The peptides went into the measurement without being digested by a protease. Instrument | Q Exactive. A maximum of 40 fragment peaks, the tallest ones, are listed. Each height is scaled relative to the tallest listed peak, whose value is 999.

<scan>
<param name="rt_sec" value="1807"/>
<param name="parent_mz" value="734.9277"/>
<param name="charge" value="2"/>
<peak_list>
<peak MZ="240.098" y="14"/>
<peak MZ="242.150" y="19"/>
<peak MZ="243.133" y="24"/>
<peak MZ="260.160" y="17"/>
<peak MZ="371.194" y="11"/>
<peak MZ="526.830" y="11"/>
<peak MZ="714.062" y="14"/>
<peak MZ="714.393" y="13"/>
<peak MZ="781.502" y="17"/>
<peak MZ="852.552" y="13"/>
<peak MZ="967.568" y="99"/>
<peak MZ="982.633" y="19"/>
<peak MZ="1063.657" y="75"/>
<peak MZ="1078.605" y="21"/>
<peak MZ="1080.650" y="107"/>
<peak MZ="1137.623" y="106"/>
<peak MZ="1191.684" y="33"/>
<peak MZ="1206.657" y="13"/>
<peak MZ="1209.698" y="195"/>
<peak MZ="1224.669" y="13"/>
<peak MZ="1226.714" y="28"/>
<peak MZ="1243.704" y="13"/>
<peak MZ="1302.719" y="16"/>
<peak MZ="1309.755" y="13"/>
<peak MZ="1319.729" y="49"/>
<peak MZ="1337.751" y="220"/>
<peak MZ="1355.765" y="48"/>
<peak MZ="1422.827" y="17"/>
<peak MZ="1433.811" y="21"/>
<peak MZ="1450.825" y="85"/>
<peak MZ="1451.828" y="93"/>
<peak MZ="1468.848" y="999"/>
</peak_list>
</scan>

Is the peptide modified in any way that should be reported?
No modifications to list.

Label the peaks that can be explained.
260.160 is y2 +QL, 1243.704 is y11, 781.502 is b7, 967.568 is b9 +AD, 1080.650 is b10 +I, 1209.698 is b11 +E, 1337.751 is b12 +Q, 242.150 is y2-H2O, 243.133 is y2-NH3, 371.194 is y3-H2O, 1191.684 is b11-H2O, 1319.729 is b12-H2O, 1309.755 is a12, 1468.848 is precursor

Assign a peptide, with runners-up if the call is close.
KPRGLTKADIEQL
Confidence: very high

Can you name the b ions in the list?
b7, b9, b10, b11 and b12.

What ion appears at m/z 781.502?
Peak m/z 781.502 -> b7: the first 7 residues (KPRGLTK), charge 1+.